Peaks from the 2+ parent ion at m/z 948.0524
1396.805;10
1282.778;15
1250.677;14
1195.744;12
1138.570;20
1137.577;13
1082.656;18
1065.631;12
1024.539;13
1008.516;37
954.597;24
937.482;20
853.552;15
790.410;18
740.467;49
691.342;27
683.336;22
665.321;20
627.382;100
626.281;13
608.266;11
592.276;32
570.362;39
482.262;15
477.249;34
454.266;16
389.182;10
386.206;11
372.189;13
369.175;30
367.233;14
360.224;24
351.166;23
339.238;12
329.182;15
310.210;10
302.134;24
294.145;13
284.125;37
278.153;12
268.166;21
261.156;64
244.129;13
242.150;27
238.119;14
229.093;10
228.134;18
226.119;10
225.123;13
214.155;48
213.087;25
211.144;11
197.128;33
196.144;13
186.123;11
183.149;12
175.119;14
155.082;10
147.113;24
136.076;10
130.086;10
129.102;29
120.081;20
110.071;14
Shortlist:
1. QLSGLNSLQTIIGPLVNK (0.99)
Molecular formula: C84H147N23O26; Error: +0.8 ppm; Explained intensity: 57%; Stretches of unproven order: Q1-L2, P14-L15
Fragment ions: 129.102 -> y1-H2O, 130.086 -> y1-NH3, 147.113 -> y1, 155.082 -> int. GP, 183.149 -> int. PL-CO, 211.144 -> int. PL, 214.155 -> a2, 225.123 -> b2-NH3, 228.134 -> int. LN, 242.150 -> b2, 244.129 -> y2-NH3, 261.156 -> y2, 268.166 -> int. IGP, 310.210 -> int. PLV, 329.182 -> b3, 360.224 -> y3, 367.233 -> int. GPLV, 369.175 -> b4-NH3, 372.189 -> int. SGLN, 386.206 -> b4, 482.262 -> b5-NH3, 570.362 -> y5, 627.382 -> y6, 683.336 -> b7-NH3, 740.467 -> y7, 853.552 -> y8, 954.597 -> y9, 1024.539 -> b10-H2O, 1065.631 -> y10-NH3, 1082.656 -> y10, 1195.744 -> y11, 1282.778 -> y12, 1396.805 -> y13

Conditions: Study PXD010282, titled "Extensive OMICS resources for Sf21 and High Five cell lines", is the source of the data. Species listed for the study: Spodoptera frugiperda and Trichoplusia ni. Conditions of this sample: strain: Sf21; material: cells; extract: tryptic peptides, high pH reversed-phase prefractionated; method: MaxQuant Andromeda peak list, HCD FTMS. Proteins were proteolysed with trypsin. Note that fragments of known charge are reported as if singly charged.